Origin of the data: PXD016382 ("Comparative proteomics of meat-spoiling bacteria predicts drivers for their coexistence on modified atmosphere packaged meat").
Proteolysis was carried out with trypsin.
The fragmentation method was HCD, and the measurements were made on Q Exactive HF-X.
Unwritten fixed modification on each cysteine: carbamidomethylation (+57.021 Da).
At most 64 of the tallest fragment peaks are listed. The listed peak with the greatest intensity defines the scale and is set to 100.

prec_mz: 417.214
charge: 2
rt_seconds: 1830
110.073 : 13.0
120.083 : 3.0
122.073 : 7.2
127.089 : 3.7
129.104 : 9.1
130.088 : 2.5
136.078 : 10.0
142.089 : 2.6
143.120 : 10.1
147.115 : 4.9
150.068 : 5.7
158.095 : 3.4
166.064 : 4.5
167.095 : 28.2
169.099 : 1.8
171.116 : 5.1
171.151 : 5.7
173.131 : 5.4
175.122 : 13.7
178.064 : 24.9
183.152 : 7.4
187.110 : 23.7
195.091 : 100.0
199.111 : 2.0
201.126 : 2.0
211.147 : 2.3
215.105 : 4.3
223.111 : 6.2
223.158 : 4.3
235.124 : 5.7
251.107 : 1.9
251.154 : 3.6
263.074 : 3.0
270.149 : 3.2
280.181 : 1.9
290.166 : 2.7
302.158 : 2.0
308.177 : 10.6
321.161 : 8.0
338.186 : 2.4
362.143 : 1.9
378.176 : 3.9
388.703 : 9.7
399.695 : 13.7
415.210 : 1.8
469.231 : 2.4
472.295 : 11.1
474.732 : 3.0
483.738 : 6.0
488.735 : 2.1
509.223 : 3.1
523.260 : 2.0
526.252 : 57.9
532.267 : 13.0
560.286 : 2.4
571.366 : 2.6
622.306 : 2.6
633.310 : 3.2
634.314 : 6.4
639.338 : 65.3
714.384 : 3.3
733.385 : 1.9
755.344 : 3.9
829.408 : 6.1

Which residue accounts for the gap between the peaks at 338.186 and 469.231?
Difference 131.045, in line with methionine (M) (residue mass 131.040).

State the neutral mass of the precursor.
M = (m/z − 1.00728) × 2 = 832.413 Da.

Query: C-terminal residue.
R (arginine).

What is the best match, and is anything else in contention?
GHIGMYR
Match confidence: 99%

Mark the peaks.
imm(H) = 110.07, imm(Y) = 136.08, internal IG-CO = 143.12, y1-NH3 = 158.10, a2 = 167.10, internal IG = 171.12, y1 = 175.12, b2 = 195.09, internal HI-CO = 223.16, internal HI = 251.15, a3 = 280.18, b3-H2O = 290.17, internal IGM = 302.16, b3 = 308.18, y2-NH3 = 321.16, y2 = 338.19, y6²⁺ = 388.70, y3 = 469.23, y4-NH3 = 509.22, y4 = 526.25, y5-NH3 = 622.31, y5 = 639.34

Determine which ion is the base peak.
The ion b2 accounts for m/z 195.091: the first 2 residues (GH), charge 1+.

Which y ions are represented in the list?
y1, y2, y3, y4, y5 and y6.